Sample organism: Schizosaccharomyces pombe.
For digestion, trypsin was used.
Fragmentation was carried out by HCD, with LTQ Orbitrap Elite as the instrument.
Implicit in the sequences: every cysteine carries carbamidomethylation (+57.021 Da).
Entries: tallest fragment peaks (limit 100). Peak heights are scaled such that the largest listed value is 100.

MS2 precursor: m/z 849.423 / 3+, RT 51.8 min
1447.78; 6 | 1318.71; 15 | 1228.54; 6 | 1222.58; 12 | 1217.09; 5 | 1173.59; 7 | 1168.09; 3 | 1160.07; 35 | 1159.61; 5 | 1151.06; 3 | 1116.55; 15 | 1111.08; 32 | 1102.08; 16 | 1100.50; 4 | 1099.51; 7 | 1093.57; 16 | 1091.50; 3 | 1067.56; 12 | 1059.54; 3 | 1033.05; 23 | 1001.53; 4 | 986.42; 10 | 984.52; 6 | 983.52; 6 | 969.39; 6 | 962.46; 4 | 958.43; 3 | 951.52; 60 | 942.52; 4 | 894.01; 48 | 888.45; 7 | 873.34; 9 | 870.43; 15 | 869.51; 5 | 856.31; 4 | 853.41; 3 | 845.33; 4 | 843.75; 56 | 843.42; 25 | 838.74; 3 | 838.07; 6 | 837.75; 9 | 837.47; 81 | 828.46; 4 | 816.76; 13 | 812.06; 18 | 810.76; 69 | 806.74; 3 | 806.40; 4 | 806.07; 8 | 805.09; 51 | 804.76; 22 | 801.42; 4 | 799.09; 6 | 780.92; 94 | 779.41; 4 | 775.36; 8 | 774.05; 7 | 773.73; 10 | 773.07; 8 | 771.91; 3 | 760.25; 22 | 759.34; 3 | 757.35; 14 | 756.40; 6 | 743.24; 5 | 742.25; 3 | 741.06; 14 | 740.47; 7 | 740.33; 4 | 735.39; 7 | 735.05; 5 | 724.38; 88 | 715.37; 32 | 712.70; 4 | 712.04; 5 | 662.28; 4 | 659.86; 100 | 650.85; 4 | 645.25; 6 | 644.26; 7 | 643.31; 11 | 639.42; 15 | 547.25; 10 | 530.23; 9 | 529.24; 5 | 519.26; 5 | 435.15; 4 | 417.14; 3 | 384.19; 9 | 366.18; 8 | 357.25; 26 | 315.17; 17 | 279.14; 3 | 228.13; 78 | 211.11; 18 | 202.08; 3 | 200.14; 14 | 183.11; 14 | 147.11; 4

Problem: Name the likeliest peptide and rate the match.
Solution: LNSS[Phospho]YDLLIEPQSHETPGKPLK
ID confidence: 99%
Runners-up: none found

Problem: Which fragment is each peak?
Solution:
m/z 147.11: y1
m/z 357.25: y3
m/z 639.42: y6
m/z 740.47: y7
m/z 869.51: y8
m/z 1318.71: y12
m/z 659.86: y12^2
m/z 724.38: y13^2
m/z 780.92: y14^2
m/z 837.47: y15^2
m/z 894.01: y16^2
m/z 951.52: y17^2
m/z 1033.05: y18^2
m/z 1116.55: y19^2
m/z 1160.07: y20^2
m/z 1217.09: y21^2
m/z 228.13: b2
m/z 315.17: b3
m/z 760.25: b6
m/z 873.34: b7
m/z 986.42: b8
m/z 1099.51: b9
m/z 1228.54: b10
m/z 650.85: y12-H2O^2
m/z 715.37: y13-H2O^2
m/z 771.91: y14-H2O^2
m/z 828.46: y15-H2O^2
m/z 942.52: y17-H2O^2
m/z 1067.56: y19-H3PO4^2
m/z 1111.08: y20-H3PO4^2
m/z 1151.06: y20-H2O^2
m/z 1168.09: y21-H3PO4^2
m/z 211.11: b2-NH3
m/z 384.19: b4-H3PO4
m/z 547.25: b5-H3PO4
m/z 662.28: b6-H3PO4
m/z 742.25: b6-H2O
m/z 743.24: b6-NH3
m/z 775.36: b7-H3PO4
m/z 856.31: b7-NH3
m/z 888.45: b8-H3PO4
m/z 969.39: b8-NH3
m/z 1001.53: b9-H3PO4
m/z 200.14: a2
m/z 816.76: prec-H3PO4^3
m/z 843.42: prec-H2O^3
m/z 843.75: prec-NH3^3
m/z 202.08: int(NS)

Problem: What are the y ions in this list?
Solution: y1, y3, y6, y7, y8, y12, y13, y14, y15, y16, y17, y18, y19, y20 and y21.